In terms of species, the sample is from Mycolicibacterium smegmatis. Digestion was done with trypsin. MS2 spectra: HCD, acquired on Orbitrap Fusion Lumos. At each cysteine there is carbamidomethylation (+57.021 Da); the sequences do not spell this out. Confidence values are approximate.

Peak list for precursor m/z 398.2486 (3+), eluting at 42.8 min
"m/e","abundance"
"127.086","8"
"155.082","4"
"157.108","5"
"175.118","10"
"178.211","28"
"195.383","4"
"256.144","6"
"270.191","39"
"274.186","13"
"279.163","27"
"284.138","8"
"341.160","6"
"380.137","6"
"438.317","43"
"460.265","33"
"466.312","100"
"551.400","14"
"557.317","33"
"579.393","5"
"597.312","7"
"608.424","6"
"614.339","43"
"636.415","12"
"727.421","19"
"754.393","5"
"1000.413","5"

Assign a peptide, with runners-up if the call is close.
RLPVLGPWVR - 99%

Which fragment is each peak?
175.118,y1+
274.186,y2+
460.265,y3+
557.317,y4+
279.163,y4++
614.339,y5+
727.421,y6+
270.191,b2+
466.312,b4+
579.393,b5+
636.415,b6+
157.108,y1-H2O+
597.312,y5-NH3+
127.086,b2-NH3++
438.317,a4+
551.400,a5+
608.424,a6+
155.082,int(GP)
256.144,int(PW-CO)
284.138,int(PW)
341.160,int(GPW)

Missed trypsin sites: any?
1; cleavage was missed after R1.

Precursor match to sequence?
A theoretical m/z of 398.2486 puts the error at -0.1 ppm.

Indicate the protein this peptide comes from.
Conserved hypothetical hydrolase (MSMEI_0778, I7FED7), residues 112 to 121; it is shared, with other genes numbering 1.